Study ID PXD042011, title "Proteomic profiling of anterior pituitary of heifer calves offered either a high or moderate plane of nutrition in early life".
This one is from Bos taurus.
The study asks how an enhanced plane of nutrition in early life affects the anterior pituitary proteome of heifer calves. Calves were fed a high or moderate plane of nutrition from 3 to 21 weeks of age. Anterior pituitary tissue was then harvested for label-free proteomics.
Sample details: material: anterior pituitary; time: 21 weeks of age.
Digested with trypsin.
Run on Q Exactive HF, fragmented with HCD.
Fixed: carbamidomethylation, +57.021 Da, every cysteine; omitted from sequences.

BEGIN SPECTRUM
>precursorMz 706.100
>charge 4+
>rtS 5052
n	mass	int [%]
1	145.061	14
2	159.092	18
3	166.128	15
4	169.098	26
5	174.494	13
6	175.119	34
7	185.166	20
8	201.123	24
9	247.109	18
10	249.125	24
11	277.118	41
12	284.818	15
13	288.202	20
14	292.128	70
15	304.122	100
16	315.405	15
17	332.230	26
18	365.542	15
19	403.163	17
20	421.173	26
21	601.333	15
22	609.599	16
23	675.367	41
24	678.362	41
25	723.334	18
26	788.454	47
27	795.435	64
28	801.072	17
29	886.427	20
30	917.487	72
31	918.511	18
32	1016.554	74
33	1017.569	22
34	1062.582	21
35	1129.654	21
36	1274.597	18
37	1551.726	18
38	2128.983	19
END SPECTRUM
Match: SGFEPASLKEEMGEEAIVELVEN[+0.9840]GKK [probable]
Mods: deamidation on N23
Formula: C122H197N29O45S
Monoisotopic mass: 2820.3739 Da
Matched intensity: 40%
Bond coverage: 9 of 25
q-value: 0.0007
Source protein: Myosin-9 (MYH9, F1MQ37)
Organism: Bos taurus
Measured neutral mass: 2820.371 Da
Order not fixed by the main ion series: S1-G2, P5-K9, E10-A16, V18-E19, V21-N23, G24-K26
Ion assignments:
b2+: 145.061
b3+: 292.128
y3+: 332.230
b4-H2O+: 403.163
b4+: 421.173
y6+: 675.367
y7+: 788.454
y22+++: 801.072
b9+: 917.487
y9+: 1016.554
y10+: 1129.654
b20-H2O+: 2128.983